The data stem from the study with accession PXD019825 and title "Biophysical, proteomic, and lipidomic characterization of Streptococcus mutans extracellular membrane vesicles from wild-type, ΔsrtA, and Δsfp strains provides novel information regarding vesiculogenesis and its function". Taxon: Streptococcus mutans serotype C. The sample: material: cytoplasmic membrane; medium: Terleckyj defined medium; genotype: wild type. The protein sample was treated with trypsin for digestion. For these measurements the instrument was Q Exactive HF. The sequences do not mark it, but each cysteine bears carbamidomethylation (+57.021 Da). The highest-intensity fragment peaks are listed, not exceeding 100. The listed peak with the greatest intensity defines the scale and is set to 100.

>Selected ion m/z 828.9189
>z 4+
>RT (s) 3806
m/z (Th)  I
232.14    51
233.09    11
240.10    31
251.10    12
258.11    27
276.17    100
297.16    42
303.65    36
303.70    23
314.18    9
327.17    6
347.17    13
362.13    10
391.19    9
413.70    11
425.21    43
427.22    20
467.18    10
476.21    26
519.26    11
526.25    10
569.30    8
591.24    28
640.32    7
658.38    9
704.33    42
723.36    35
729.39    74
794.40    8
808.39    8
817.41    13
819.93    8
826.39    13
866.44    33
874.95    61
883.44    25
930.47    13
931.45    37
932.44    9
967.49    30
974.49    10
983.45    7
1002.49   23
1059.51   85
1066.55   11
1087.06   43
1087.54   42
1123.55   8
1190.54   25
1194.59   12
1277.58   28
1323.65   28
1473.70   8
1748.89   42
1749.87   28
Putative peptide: EQPTVEAAATAAPQAQPQTVEQVTHPAAVDTR (strong, 90%)
Elemental formula: C140H226N42O51 | Precursor error: +2.5 ppm | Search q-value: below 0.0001 | Source protein: Translation initiation factor IF-2 (infB, Q8DVP9) | Position in protein: 228-259 | Organism: Streptococcus mutans | Residues whose order the peaks leave open: E1-Q2, P3-A8, A9-A12, P13-Q14, A15-Q16, P17-V20, E21-Q22, P26-V29, T31-R32
Matched peaks: {"276.17": "y2 +TR", "391.19": "y3 +D", "729.39": "y7", "866.44": "y8 +H", "967.49": "y9 +T", "1066.55": "y10 +V", "1323.65": "y12 +EQ", "1748.89": "y16", "874.95": "y16 2+", "974.49": "y18 2+ +AQ", "1087.06": "y20 2+ +PQ", "258.11": "b2 +EQ", "826.39": "b8", "425.21": "y8-NH3 2+", "817.41": "y15-H2O 2+", "930.47": "y17-NH3 2+", "240.10": "b2-H2O", "808.39": "b8-H2O", "327.17": "a3", "297.16": "internal APQ", "427.22": "internal PTVE"}